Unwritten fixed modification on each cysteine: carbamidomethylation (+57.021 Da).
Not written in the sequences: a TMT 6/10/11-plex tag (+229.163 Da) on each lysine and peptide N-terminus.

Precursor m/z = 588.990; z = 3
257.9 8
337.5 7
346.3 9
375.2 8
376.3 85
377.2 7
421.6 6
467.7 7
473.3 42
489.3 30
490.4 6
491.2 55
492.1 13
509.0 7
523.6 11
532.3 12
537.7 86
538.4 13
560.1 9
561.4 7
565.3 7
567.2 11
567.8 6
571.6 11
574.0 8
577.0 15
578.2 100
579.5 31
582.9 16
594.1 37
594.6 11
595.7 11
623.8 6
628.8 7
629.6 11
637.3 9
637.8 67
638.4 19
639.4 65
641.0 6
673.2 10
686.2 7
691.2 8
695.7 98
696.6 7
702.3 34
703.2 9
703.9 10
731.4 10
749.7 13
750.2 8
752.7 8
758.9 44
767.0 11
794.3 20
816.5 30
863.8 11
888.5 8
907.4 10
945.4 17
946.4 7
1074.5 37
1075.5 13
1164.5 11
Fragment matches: 376.3 y1; 491.2 y2; 578.2 y3; 691.2 y4; 346.3 y4++; 532.3 y7++; 702.3 b4; 816.5 b5; 945.4 b6; 473.3 b6++; 1074.5 b7; 537.7 b7++; 594.1 b8++; 637.8 b9++; 695.7 b10++; 628.8 b9-H2O++; 686.2 b10-H2O++; 377.2 y1 isotope; 492.1 y2 isotope; 703.2 b4 isotope; 946.4 b6 isotope; 1075.5 b7 isotope
Possible sequences:
- LDMLNEELSDK (99%)
Modified residues: only the fixed ones | Calculated mass: 1763.9381 Da | Matched intensity: 59% | Cleavages seen: 7 of 10 | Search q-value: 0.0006 | Taxon: Escherichia coli | Observed mass: 1763.948 Da | Stretches of unproven order: L1-L4

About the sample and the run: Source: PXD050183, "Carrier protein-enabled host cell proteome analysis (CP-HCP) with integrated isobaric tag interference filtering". Sample: Escherichia coli. Sample conditions: strain: DH5-alpha; material: cell lysate digest; medium: LB broth. The enzyme used for digestion was trypsin. Data were collected with CID fragmentation on Orbitrap Fusion. Fragments were measured at unit resolution, so match them within 0.5 m/z.